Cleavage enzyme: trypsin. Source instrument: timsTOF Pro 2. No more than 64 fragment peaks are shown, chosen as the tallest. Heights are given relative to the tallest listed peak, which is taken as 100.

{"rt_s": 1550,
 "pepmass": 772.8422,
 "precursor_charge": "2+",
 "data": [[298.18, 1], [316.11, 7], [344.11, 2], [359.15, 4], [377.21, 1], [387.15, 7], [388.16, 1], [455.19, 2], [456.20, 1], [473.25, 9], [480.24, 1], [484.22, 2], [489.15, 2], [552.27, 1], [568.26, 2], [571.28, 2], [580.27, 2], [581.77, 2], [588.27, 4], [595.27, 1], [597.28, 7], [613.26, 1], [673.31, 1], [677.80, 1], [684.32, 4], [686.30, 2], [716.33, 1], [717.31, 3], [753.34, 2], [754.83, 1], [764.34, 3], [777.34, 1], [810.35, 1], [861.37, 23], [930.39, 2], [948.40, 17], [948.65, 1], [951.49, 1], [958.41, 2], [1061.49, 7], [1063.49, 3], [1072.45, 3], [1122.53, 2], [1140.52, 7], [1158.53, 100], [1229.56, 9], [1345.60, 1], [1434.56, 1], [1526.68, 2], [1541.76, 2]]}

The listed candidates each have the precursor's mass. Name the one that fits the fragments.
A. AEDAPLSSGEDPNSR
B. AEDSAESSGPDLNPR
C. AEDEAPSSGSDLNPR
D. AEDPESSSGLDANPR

A. b and y ions with a match: 13 for A, 2 for B, 2 for C and 2 for D.

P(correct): 99%
Peak identities:
473.25: y4+
588.27: y5+
717.31: y6+
861.37: y8+
948.40: y9+
1061.49: y10+
1158.53: y11+
1229.56: y12+
316.11: b3+
387.15: b4+
597.28: b6+
684.32: b7+
1072.45: b11+
930.39: y9-H2O+
1140.52: y11-H2O+
753.34: b8-H2O+
810.35: b9-H2O+
359.15: a4+
764.34: prec-NH3++
571.28: internal PLSSGE